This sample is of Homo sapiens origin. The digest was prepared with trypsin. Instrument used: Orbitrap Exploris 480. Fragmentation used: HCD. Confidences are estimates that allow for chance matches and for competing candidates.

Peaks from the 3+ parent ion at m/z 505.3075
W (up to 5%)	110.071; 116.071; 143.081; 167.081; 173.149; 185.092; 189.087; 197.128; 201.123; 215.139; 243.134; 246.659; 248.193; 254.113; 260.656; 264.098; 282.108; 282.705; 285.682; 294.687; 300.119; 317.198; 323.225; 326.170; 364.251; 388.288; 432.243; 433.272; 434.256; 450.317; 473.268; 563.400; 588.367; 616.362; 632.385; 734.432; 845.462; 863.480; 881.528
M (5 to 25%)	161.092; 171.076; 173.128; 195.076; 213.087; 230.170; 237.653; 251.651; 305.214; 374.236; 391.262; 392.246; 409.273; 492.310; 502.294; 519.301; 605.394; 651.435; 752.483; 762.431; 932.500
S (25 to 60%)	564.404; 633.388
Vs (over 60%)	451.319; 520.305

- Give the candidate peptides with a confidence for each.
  {"(tmtpro)-SQLETSLK(tmtpro)": 0.99}

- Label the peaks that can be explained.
    451.32 y1
  564.40 y2
  282.71 y2²⁺
  651.44 y3
  752.48 y4
  881.53 y5
  392.25 b1
  520.31 b2
  633.39 b3
  762.43 b4
  863.48 b5
  502.29 b2-H2O
  616.36 b3-NH3
  845.46 b5-H2O
  932.50 b6-H2O
  364.25 a1
  492.31 a2
  605.39 a3
  734.43 a4
  161.09 int. TS-CO
  171.08 int. TS-H2O
  173.13 int. SL-CO
  189.09 int. TS
  201.12 int. SL
  215.14 int. LE-CO
  243.13 int. LE
  305.21 whole tag

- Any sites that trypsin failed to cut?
  It has none.

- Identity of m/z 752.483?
  Ion: y4. m/z: 752.483. Corresponds to the last 4 residues (TSLK), charge 1+.

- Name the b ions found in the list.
  b1, b2, b3, b4 and b5.

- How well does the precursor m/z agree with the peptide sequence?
  The theoretical m/z is 505.3076, which gives an error of -0.1 ppm.